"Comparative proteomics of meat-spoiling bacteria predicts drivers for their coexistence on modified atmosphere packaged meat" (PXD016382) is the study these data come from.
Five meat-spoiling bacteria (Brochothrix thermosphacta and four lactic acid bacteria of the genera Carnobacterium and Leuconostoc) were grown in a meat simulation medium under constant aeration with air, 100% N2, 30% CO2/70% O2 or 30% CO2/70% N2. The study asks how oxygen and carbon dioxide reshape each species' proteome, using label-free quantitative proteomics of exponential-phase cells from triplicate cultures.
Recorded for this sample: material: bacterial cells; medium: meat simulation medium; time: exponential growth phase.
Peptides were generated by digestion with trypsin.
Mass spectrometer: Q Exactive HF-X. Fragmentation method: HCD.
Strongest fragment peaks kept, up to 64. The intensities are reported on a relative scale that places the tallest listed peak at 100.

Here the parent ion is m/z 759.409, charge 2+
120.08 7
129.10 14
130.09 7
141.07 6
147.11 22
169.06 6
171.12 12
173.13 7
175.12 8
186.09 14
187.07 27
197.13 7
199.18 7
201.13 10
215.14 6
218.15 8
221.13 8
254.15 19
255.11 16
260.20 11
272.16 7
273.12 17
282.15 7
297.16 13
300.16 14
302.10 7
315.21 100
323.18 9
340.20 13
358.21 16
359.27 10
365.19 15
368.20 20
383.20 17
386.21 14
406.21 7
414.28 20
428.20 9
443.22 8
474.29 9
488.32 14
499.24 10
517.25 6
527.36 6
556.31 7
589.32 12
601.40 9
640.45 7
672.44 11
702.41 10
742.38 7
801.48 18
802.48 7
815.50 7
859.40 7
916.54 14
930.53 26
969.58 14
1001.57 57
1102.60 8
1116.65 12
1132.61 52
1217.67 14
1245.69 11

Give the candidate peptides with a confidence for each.
GGASLMAEEALEVLK
Confidence: high

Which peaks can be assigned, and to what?
y9 = 1001.57, y10 = 1132.61, y8 = 930.53, y1 = 147.11, b5-H2O = 368.20, int(ASL-H2O) = 254.15, y7 = 801.48, b4 = 273.12, a5 = 358.21, b4-H2O = 255.11, b5 = 386.21, y1-H2O = 129.10, b3 = 186.09, y4 = 488.32, y6 = 672.44, y2 = 260.20, y11 = 1245.69, b6-H2O = 499.24, y3 = 359.27, y5 = 601.40, int(EEAL) = 443.22, int(ASL) = 272.16, y1-NH3 = 130.09, b6 = 517.25
Probably co-isolated: EGLTFDDVLLVPAK, charge 2, m/z 758.93; its peaks: b2 = 187.07, y2 = 218.15, b3 = 300.16, y3 = 315.21, y4 = 414.28, y5 = 527.36, y6 = 640.45, y9 = 969.58, y10 = 1116.65